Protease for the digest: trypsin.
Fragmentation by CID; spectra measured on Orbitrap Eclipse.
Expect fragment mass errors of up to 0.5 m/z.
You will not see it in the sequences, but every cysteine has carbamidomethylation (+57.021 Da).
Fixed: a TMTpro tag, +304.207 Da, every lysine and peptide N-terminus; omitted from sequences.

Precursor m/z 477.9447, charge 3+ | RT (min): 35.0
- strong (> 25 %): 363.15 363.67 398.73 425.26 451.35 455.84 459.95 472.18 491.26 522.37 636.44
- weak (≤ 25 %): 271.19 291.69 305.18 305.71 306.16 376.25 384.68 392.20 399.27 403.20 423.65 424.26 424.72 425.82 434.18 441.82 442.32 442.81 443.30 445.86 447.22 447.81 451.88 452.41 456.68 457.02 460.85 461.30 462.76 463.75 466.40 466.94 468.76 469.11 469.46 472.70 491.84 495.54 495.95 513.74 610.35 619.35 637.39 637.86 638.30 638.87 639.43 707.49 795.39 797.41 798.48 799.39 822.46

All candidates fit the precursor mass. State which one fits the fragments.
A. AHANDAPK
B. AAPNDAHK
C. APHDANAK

C, namely APHDANAK. Match counts for b and y ions: 8 for A, 4 for B and 12 for C.

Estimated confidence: firm
Interpreted peaks:
* 451.35 = y1
* 522.37 = y2
* 636.44 = y3
* 707.49 = y4
* 822.46 = y5
* 376.25 = b1
* 610.35 = b3
* 305.71 = b3++
* 363.15 = b4++
* 398.73 = b5++
* 455.84 = b6++
* 491.26 = b7++
* 472.18 = precursor-H2O+++
* 637.39 = y3 isotope